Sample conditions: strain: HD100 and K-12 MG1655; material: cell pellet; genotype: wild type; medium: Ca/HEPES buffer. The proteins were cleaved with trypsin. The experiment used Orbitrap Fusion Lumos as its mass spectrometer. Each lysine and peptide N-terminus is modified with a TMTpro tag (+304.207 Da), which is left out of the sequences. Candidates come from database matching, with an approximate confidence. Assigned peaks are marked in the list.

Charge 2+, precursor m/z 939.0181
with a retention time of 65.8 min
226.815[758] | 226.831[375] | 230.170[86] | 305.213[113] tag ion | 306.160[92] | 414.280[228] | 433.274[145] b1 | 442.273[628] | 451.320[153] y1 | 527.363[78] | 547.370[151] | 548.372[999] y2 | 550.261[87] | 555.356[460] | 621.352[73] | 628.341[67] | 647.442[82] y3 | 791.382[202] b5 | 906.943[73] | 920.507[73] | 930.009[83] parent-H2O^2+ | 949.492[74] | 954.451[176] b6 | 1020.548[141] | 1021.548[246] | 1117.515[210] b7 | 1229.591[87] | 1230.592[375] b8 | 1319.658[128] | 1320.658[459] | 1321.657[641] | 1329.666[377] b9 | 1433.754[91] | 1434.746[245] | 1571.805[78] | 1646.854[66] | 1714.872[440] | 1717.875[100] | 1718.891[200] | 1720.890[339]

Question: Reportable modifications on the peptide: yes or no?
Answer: No.

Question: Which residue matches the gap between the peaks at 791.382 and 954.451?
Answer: The gap equals 163.069 and corresponds to tyrosine (Y), which has a residue mass of 163.063.

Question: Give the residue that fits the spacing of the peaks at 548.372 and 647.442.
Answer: The gap equals 99.070 and corresponds to valine (V), which has a residue mass of 99.068.

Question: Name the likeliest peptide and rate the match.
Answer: QGEGDYYLVPK
Chance of being right: 99%

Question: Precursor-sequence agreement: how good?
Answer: Calculation gives m/z 939.0187, hence an error of -0.6 ppm.

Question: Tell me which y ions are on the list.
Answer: y1, y2 and y3.